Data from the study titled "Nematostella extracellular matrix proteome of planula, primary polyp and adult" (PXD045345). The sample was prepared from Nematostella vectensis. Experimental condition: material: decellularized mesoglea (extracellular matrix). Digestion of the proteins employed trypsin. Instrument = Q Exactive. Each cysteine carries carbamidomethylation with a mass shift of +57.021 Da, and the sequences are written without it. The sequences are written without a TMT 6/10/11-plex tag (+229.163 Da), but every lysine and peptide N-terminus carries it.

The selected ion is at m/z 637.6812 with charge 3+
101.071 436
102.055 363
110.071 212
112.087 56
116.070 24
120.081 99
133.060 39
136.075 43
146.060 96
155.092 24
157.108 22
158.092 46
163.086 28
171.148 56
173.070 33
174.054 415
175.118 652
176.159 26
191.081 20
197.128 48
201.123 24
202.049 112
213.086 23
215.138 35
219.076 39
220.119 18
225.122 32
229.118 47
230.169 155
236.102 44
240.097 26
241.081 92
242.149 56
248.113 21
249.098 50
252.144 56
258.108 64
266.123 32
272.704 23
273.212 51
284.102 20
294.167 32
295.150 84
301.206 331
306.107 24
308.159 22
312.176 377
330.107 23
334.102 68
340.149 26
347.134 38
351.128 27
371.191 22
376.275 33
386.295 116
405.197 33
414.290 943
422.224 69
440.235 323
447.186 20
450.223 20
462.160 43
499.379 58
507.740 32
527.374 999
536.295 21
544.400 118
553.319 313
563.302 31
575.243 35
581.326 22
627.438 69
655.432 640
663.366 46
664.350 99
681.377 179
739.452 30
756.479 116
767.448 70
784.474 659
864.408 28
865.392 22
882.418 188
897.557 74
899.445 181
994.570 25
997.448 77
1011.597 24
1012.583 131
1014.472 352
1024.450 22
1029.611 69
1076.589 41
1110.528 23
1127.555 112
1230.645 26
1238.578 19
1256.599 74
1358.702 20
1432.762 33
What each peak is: 101.07 [Imm-Q] | 102.06 [Imm-E] | 110.07 [Imm-H] | 112.09 [Imm-R-NH3] | 157.11 [y1-H2O] | 158.09 [y1-NH3] | 175.12 [y1] | 201.12 [int LD-CO] | 229.12 [int LD] | 230.17 [tag ion] | 240.10 [int QE-H2O] | 242.15 [int LQ] | 258.11 [int QE] | 266.12 [int QH] | 273.21 [a1] | 294.17 [y2-H2O] | 295.15 [y2-NH3] | 301.21 [b1] | 306.11 [int DW[Dioxidation]-CO] | 312.18 [y2] | 334.10 [int DW[Dioxidation]] | 347.13 [int W[Dioxidation]Q] | 371.19 [int LQE] | 386.30 [a2] | 414.29 [b2] | 422.22 [y3-H2O] | 440.24 [y3] | 447.19 [int LDW[Dioxidation]] | 450.22 [y6++] | 462.16 [int DW[Dioxidation]Q] | 499.38 [a3] | 507.74 [y7++] | 527.37 [b3] | 536.30 [y4-NH3] | 553.32 [y4] | 575.24 [int LDW[Dioxidation]Q] | 627.44 [a4] | 655.43 [b4] | 664.35 [y5-NH3] | 681.38 [y5] | 756.48 [a5] | 767.45 [b5-NH3] | 784.47 [b5] | 882.42 [y6-NH3] | 897.56 [b6] | 899.45 [y6] | 994.57 [b7-H2O] | 997.45 [y7-NH3] | 1012.58 [b7] | 1014.47 [y7] | 1110.53 [y8-NH3] | 1127.56 [y8] | 1230.65 [b8] | 1238.58 [y9-H2O] | 1256.60 [y9] | 1358.70 [b9]
Match: AILQELDW[Dioxidation]QLQHR (prob. 90%)
Mods: dioxidation on W8; Molecular formula: C82[13C]4H136N23[15N]O25; Precursor error: +0.2 ppm; Matched intensity: 81%; Species: Nematostella vectensis; Neutral mass: 1910.022 Da; Order not shown by the fragments: none